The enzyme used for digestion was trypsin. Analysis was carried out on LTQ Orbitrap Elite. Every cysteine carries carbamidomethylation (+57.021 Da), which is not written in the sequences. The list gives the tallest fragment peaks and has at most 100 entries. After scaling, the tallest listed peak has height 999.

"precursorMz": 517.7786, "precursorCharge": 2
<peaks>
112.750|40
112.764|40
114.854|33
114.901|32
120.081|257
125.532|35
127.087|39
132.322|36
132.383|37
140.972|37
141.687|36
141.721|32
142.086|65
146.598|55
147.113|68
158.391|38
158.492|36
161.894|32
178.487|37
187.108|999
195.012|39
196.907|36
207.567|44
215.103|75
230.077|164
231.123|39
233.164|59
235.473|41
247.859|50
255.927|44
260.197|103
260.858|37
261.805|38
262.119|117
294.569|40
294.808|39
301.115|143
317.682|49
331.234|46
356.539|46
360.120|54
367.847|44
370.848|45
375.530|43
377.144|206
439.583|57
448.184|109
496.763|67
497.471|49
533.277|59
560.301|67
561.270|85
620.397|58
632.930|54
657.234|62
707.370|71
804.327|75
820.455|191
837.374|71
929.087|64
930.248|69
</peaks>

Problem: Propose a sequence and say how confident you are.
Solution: DVLFNDAIK
Conf.: 0.98

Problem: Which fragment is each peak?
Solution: 147.11 = y1 | 260.20 = y2 | 331.23 = y3 | 560.30 = y5 | 707.37 = y6 | 820.46 = y7 | 215.10 = b2 | 187.11 = a2 | 301.12 = internal-NDA | 377.14 = internal-FND | 448.18 = internal-FNDA | 120.08 = imm. F

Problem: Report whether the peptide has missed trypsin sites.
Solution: No site was missed.

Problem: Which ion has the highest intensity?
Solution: The ion observed at m/z 187.108 is a2. It represents the first 2 residues (DV), charge 1+, minus CO.

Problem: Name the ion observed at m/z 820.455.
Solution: Identity of m/z 820.455: y7 - the last 7 residues (LFNDAIK), charge 1+.